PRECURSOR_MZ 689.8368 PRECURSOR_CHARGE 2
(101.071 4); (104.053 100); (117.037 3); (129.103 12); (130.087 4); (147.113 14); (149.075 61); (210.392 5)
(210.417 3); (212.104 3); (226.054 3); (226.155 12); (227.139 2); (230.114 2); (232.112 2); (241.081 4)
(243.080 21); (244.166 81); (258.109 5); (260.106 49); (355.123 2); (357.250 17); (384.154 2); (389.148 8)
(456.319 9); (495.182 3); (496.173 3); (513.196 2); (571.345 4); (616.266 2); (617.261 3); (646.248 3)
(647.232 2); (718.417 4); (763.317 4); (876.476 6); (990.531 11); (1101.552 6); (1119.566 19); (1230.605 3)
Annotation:
  104.05 imm M
  244.17 y2
  260.11 b2
  243.08 b2-NH3
  1119.57 y10
  357.25 y3
  147.11 y1
  129.10 y1-H2O
  226.16 y2-H2O
  990.53 y9
  456.32 y4
  389.15 b3
  876.48 y8
  1101.55 y10-H2O
  258.11 internal QE
  130.09 y1-NH3
  718.42 y6
  101.07 imm Q
  571.35 y5
  1230.61 y11-NH3
  232.11 a2
  230.11 internal QE-CO
  227.14 y2-NH3
Possible identities: {"MQENGTFDVLPK": "high"}
Mods: none | Molecular formula: C60H95N15O20S | Error: -0.6 ppm | Matched intensity: 79% | Bonds covered: 9 of 11 | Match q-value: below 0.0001 | Source protein: Small ribosomal subunit protein uS2 (rpsB, P21464) | Protein positions: 120-131 | Measured neutral mass: 1377.659 Da | Order taken from the database: M1-Q2, G5-T6

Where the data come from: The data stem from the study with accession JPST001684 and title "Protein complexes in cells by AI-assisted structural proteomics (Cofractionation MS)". In terms of species, the sample is from Bacillus subtilis subsp. subtilis str. 168. Conditions of this sample: strain: 168. The protease used was trypsin. The instrument was Q Exactive.